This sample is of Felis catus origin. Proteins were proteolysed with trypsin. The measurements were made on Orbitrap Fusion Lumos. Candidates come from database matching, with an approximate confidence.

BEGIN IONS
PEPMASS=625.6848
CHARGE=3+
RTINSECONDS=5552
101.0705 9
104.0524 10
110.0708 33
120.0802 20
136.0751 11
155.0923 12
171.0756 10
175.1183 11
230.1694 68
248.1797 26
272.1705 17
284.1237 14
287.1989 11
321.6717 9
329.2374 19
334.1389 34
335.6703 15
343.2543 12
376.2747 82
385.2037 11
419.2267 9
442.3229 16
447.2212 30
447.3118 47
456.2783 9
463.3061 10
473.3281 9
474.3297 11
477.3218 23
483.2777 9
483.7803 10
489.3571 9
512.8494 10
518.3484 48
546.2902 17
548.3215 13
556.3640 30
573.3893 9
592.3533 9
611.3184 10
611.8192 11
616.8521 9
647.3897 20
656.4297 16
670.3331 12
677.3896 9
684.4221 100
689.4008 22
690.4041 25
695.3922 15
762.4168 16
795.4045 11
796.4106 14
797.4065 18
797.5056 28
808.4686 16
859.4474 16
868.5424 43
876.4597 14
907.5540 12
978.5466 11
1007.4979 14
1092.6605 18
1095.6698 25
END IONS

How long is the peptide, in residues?
13 residues.

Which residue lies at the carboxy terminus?
Lysine, written K.

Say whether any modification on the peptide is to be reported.
Yes, it carries a TMT 6/10/11-plex tag on the N-terminus and a TMT 6/10/11-plex tag on K13.

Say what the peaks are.
| m/z | ion |
|---|---|
| 376.27 | y1 |
| 447.31 | y2 |
| 518.35 | y3 |
| 647.39 | y4 |
| 762.42 | y5 |
| 876.46 | y6 |
| 1007.50 | y7 |
| 329.24 | b1 |
| 442.32 | b2 |
| 556.36 | b3 |
| 684.42 | b4 |
| 797.51 | b5 |
| 868.54 | b6 |
| 656.43 | a4 |
| 101.07 | imm(Q) |
| 104.05 | imm(M) |
| 230.17 | tag ion |

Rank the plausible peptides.
[TMT6plex]-VINQIAMNDEAAK[TMT6plex]
How sure: confident, 99%
Also possible: none

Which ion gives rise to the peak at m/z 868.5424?
m/z: 868.5424 | Ion: b6 | Description: the first 6 residues (VINQIA), charge 1+

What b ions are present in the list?
b1, b2, b3, b4, b5 and b6.

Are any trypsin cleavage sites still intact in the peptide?
Missed cleavages: none.